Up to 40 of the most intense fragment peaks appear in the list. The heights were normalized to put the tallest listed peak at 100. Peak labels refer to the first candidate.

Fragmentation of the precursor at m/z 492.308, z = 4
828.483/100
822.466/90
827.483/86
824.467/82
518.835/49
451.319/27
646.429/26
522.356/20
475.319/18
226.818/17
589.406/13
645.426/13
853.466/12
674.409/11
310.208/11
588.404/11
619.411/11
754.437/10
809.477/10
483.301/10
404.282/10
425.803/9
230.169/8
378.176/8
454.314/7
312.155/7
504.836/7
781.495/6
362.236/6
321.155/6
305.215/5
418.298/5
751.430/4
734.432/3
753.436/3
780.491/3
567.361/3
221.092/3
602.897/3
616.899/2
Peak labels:
* 451.32 = y1 +K[+304.2071]
* 522.36 = y2 +A
* 619.41 = y3 +P
* 310.21 = y3^2
* 734.43 = y4 +D
* 418.30 = b1 +[+304.2071]-I
* 425.80 = b2^2 +K[+304.2071]
* 454.31 = b3^2 +G
* 518.84 = b4^2 +E
* 567.36 = b5^2 +P
* 616.90 = b6^2 +V
* 674.41 = b7^2 +D
* 312.16 = int PVD
* 305.22 = tag ion
Sequence: [+304.2071]-IK[+304.2071]GEPVDPAK[+304.2071], almost certain
Modified residues: a TMTpro tag on the N-terminus, a TMTpro tag on K2 and a TMTpro tag on K10
Elemental formula: C71[13C]21H155N15[15N]6O24
Bonds covered: 9 of 9
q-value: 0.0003
Measured neutral mass: 1965.203 Da

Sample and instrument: Digested with trypsin. Acquired on Orbitrap Fusion Lumos.